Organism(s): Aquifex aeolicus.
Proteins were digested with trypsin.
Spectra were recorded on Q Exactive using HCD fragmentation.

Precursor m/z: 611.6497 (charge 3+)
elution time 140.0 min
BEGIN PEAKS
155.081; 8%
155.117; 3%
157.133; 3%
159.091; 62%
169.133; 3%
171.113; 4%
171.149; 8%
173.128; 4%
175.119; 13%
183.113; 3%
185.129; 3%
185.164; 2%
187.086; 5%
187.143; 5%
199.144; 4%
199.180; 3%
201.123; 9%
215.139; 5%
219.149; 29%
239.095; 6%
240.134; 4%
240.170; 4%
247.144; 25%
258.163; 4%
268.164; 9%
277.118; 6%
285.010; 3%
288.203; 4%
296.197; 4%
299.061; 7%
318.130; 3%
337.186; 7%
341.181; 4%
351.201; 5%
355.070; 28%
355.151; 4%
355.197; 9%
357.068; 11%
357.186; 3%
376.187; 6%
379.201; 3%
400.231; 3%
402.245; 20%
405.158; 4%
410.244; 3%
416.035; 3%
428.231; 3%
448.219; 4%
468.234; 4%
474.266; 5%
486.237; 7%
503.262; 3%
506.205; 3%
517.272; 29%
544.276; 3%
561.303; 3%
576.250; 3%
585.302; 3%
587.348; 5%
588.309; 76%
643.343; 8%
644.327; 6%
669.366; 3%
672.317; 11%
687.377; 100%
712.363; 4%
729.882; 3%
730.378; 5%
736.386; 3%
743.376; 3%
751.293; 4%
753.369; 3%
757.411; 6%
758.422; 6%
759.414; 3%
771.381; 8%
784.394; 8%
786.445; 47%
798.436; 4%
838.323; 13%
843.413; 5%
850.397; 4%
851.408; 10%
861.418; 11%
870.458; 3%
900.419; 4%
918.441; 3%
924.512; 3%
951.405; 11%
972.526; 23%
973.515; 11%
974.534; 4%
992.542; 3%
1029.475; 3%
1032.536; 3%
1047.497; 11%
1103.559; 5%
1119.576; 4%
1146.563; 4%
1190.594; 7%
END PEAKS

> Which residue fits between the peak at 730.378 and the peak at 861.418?
Spacing 131.040 -> methionine (M), residue mass 131.040.

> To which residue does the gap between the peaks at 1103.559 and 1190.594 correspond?
It works out to 87.035, which fits serine (S) (residue mass 87.032).

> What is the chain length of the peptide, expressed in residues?
Length: 16 residues.

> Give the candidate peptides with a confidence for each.
VFEPGLSMWVVADNIR
Assignment confidence: confident, 99%

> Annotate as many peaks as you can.
PG internal 155.081
immonium W 159.091
GL internal 171.113
VV-CO internal 171.149
LS-CO internal 173.128
y1 175.119
LS-H2O internal 183.113
VV internal 199.144
LS internal 201.123
a2 219.149
b2 247.144
PGL internal 268.164
FE internal 277.118
y2 288.203
PGLS internal 355.197
b3 376.187
y3 402.245
SMW internal 405.158
PGLSM internal 486.237
y4 517.272
y5 588.309
b6 643.343
y6-H2O 669.366
PGLSMW internal 672.317
y6 687.377
b7-H2O 712.363
b7 730.378
y7 786.445
b8-H2O 843.413
b8 861.418
y8 972.526
b9-H2O 1029.475
b9 1047.497
y9 1103.559
b10 1146.563
y10 1190.594
Apparently also in the isolation window: IAGWINEVLSNMDDEK (3+), giving b2 185.129, b4 428.231, y4 506.205, y6 751.293, b7 784.394, y7 838.323, y8 951.405